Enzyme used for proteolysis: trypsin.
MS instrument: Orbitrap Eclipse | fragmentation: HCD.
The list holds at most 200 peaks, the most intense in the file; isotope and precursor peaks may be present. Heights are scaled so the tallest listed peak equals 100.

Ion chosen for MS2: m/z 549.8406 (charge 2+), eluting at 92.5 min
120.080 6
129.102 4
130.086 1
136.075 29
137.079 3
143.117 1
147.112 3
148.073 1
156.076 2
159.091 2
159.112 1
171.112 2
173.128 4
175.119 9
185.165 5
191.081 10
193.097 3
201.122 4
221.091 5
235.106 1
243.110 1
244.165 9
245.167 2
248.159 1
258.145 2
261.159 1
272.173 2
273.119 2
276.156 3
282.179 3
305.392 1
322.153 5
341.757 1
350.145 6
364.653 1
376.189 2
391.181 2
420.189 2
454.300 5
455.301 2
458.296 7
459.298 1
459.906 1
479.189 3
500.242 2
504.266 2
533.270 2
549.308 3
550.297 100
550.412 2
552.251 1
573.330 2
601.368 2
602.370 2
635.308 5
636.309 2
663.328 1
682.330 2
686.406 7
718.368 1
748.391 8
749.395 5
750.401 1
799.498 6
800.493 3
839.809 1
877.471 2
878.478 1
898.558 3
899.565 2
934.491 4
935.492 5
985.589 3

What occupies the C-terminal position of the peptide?
K = lysine.

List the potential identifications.
LSVILDPLTK, near certain

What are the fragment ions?
y(1)-18 (129.102), y(1)-17 (130.086), y(1) (147.112), a(2) (173.128), b(2) (201.122), y(2) (248.159), b(3)-18 (282.179), y(4) (458.296), y(4) isotope (459.298), y(6) (686.406), y(8) (898.558), y(8) isotope (899.565), y(9) (985.589)
Likely interfering peptide: YWLMLDEK, charge 2, m/z 549.27; its peaks: y(2) (276.156), y(3) (391.181), y(4) (504.266), y(5) (635.308), y(6) (748.391)